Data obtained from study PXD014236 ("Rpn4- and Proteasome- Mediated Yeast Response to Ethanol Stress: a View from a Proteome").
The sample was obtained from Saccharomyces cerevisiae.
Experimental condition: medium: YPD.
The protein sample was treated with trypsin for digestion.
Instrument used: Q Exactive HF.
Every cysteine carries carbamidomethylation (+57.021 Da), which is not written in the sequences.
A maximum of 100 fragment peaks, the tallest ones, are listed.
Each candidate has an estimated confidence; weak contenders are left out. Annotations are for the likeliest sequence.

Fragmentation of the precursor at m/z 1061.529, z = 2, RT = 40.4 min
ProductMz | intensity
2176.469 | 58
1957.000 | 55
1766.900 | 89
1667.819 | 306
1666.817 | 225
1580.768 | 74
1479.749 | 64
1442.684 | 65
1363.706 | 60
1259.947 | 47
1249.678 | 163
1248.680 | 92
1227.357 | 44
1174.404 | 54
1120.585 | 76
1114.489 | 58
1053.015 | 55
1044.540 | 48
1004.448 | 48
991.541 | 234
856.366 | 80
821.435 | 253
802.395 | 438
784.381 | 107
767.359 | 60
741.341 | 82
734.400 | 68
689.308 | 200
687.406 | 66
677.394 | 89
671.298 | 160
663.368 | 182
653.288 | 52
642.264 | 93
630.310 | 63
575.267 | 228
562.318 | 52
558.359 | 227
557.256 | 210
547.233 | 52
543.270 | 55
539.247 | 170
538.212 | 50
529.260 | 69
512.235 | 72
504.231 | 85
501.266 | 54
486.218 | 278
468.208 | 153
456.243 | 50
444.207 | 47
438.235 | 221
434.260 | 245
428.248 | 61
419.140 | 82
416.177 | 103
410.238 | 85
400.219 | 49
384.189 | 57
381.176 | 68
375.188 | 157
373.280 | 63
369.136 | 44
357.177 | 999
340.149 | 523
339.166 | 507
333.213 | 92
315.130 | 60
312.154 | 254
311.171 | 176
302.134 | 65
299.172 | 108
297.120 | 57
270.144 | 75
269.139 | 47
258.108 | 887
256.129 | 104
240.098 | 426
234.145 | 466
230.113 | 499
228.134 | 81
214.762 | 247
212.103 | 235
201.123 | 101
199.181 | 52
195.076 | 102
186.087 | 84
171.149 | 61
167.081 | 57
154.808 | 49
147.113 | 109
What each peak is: 147.113 = y1 +K | 234.145 = y2 +S | 333.213 = y3 +V | 434.260 = y4 +T | 562.318 = y5 +Q | 663.368 = y6 +T | 734.400 = y7 +A | 821.435 = y8 +S | 991.541 = y10 +GL | 1120.585 = y11 +E | 1248.680 = y12 +K | 1363.706 = y13 +D | 1666.817 = y16 +STD | 258.108 = b2 +QE | 357.177 = b3 +V | 456.243 = b4 +V | 240.098 = b2-H2O | 339.166 = b3-H2O | 340.149 = b3-NH3 | 438.235 = b4-H2O | 741.341 = b7-H2O | 856.366 = b8-H2O | 1114.489 = b10-NH3 | 557.256 = b10-H2O²⁺ | 230.113 = a2 | 428.248 = a4 | 1053.015 = parent-NH3²⁺ | 201.123 = int LS | 419.140 = int STDD | 1667.819 = y16 13C
Leading candidate: QEVVSTDDKEGLSATQTVSK
Confidence: 0.99
Next best: nothing close
Modified residues: none | Elemental formula: C87H148N24O37 | Calculated mass: 2121.0437 Da | Share of listed intensity explained: 54% | Bonds covered: 15 of 19 | From protein: Orotate phosphoribosyltransferase 1 (URA5, P13298) | Neutral mass: 2121.043 Da